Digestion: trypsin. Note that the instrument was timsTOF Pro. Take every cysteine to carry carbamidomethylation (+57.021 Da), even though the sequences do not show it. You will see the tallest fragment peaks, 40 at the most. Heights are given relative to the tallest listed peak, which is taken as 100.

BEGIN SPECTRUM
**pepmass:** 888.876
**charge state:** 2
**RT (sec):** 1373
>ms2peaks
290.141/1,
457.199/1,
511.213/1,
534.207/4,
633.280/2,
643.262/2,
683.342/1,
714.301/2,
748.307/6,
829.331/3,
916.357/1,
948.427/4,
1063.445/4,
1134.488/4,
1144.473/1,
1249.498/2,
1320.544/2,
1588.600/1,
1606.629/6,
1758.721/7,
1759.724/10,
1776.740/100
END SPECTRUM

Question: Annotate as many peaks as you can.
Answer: 290.141 is y2+ +DR, 534.207 is y4+ +DE, 633.280 is y5+ +V, 748.307 is y6+ +D, 948.427 is y8+ +SL, 1063.445 is y9+ +D, 1134.488 is y10+ +A, 1249.498 is y11+ +D, 1320.544 is y12+ +A, 1606.629 is y15+ +NGD, 457.199 is b5+, 643.262 is b7+ +AD, 714.301 is b8+ +A, 829.331 is b9+ +D, 916.357 is b10+ +S, 1144.473 is b12+ +LD, 1588.600 is y15-H2O+, 511.213 is b6-NH3+, 1776.740 is parent+

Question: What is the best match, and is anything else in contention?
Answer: GLNGDADADSLDVDEDR
Assignment confidence: 0.99
Other possibilities: nothing close

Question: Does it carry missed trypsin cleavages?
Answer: None.